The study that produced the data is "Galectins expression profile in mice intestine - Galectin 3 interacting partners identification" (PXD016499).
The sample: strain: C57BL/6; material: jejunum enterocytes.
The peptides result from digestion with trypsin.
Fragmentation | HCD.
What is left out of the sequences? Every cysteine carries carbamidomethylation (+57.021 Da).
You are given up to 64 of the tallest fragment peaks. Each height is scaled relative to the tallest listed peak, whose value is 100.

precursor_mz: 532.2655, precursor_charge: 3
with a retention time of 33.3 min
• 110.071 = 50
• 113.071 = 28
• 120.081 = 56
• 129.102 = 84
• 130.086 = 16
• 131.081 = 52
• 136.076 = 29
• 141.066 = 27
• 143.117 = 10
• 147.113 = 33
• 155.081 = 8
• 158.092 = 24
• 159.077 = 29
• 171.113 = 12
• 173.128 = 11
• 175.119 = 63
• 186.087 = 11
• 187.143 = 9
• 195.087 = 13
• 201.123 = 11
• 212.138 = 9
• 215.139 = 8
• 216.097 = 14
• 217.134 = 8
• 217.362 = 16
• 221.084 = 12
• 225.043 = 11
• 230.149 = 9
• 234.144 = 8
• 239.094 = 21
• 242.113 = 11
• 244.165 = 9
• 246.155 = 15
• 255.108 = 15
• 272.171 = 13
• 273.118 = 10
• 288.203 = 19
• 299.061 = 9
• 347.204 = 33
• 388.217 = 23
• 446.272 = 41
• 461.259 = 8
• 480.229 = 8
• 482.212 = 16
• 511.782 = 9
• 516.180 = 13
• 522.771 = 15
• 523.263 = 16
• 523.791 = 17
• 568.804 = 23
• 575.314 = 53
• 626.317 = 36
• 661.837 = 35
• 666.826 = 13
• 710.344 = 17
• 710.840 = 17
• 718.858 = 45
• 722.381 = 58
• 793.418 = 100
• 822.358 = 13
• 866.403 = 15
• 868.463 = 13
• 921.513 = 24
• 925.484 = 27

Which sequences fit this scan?
#1 GTNADNTKAFEVTAR, 0.99

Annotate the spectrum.
175.119 -> y1, 246.155 -> y2, 347.204 -> y3, 446.272 -> y4, 575.314 -> y5, 722.381 -> y6, 793.418 -> y7, 921.513 -> y8, 461.259 -> y8 2+, 511.782 -> y9 2+, 568.804 -> y10 2+, 626.317 -> y11 2+, 661.837 -> y12 2+, 718.858 -> y13 2+, 159.077 -> b2, 273.118 -> b3, 710.840 -> b14 2+, 158.092 -> y1-NH3, 710.344 -> y13-NH3 2+, 141.066 -> b2-H2O, 255.108 -> b3-H2O, 131.081 -> a2, 173.128 -> int(VT-CO), 186.087 -> int(NA), 201.123 -> int(VT), 212.138 -> int(TK-H2O), 216.097 -> int(TN), 230.149 -> int(TK), 120.081 -> immonium F